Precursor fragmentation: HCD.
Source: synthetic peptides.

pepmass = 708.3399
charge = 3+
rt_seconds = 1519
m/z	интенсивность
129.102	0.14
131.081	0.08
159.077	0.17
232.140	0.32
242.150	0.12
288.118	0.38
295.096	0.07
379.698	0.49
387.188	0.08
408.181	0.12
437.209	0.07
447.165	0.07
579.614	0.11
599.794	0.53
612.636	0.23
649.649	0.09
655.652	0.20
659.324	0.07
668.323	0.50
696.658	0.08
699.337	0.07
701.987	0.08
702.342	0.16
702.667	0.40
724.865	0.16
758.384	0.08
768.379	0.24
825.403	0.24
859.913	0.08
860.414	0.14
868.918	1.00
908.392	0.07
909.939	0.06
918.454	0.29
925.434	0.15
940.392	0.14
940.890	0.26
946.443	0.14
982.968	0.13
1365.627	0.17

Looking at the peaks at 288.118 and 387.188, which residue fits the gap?
That is a gap of 99.070, so it matches valine (V) (residue mass 99.068).

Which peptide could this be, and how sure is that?
SAEVSNSIHPLDDTRPGDGR (secure)

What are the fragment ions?
868.918 is y_16++, 599.794 is y_11++, 668.323 is y_12++, 379.698 is y_7++, 702.667 is precursor-NH3+++, 288.118 is b_3+, 232.140 is y_2+, 918.454 is y_17++, 825.403 is y_15++, 768.379 is y_14++, 612.636 is y_17+++, 655.652 is y_18+++, 159.077 is b_2+, 1365.627 is b_13+, 724.865 is y_13++, 702.342 is precursor-H2O+++, 925.434 is b_9+, 946.443 is b_18++, 860.414 is b_16++, 982.968 is y_18++, 859.913 is y_16-H2O++, 131.081 is a_2+, 387.188 is b_4+, 758.384 is y_7+, 437.209 is y_8++, 659.324 is y_12-H2O++, 909.939 is y_17-NH3++